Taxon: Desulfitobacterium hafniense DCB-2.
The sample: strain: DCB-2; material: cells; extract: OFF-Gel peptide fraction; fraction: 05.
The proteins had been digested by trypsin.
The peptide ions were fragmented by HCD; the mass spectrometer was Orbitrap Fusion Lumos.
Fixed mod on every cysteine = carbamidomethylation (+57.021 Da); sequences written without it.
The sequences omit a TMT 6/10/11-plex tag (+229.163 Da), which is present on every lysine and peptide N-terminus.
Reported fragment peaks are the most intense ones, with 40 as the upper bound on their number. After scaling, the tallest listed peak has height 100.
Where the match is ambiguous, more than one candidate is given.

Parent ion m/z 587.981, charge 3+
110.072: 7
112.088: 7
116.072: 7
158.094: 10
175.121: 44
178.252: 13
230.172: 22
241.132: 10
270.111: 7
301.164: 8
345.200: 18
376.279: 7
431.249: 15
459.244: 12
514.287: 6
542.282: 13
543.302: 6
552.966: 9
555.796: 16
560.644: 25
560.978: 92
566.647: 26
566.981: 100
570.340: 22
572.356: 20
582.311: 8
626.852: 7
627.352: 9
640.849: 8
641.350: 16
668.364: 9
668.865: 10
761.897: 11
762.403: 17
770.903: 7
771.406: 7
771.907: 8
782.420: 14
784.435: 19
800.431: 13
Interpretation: DNM[Oxidation]VTRP[Oxidation]DGLVQR
ID confidence: weak, 40%
Explained peaks: 112.088 [imm(R-NH3)] | 158.094 [y1-NH3] | 175.121 [y1] | 230.172 [whole tag] | 345.200 [b1] | 431.249 [a2] | 459.244 [b2] | 542.282 [b3-CH4SO] | 566.647 [precursor-CH4SO^3] | 572.356 [y5] | 641.350 [b4-CH4SO] | 782.420 [y7-H2O] | 800.431 [y7]